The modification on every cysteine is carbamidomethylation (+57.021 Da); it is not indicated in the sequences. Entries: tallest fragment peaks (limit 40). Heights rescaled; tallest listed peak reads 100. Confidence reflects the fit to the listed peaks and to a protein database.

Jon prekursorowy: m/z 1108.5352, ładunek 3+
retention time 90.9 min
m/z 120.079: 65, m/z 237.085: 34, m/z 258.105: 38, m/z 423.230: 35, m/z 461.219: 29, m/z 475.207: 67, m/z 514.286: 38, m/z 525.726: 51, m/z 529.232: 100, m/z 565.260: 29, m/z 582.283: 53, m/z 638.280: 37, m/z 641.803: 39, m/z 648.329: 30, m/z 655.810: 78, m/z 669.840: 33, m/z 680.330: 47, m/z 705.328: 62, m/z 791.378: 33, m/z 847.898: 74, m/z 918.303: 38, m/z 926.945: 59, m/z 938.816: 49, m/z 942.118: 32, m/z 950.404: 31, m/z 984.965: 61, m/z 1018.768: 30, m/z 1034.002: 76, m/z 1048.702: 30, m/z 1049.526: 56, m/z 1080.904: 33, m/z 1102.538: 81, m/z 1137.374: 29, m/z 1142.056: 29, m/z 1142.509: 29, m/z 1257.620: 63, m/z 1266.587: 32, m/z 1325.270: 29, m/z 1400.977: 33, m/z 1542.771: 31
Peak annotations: 529.23 [b4] | 1102.54 [precursor-18^3] | 655.81 [b11^2] | 1034.00 [b19^2] | 847.90 [b15^2] | 475.21 [b8^2] | 120.08 [imm F] | 1257.62 [y10] | 926.95 [b17^2] | 582.28 [b10^2] | 525.73 [b9^2] | 680.33 [y5] | 423.23 [y3] | 791.38 [b14^2] | 669.84 [y11-18^2] | 1542.77 [y13]
Top candidate: RQEDGPEHTIFVGDLSADVTDFTLQETFR (probable, 90%)
Mass error: +2.9 ppm
Protein match: Polyadenylate-binding protein RBP45 (L484_017833, W9QQ20)
Protein positions: 159-187
Measured neutral mass: 3322.584 Da

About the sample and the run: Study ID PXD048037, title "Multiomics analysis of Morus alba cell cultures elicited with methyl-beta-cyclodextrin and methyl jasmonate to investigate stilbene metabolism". Sample origin: Morus alba. Sample details: material: suspension culture cells; extract: total protein, phenol extraction, tryptic digest. The proteins were cleaved with trypsin. Mass spectrometer 6550 iFunnel Q-TOF LC/MS, fragmentation CID.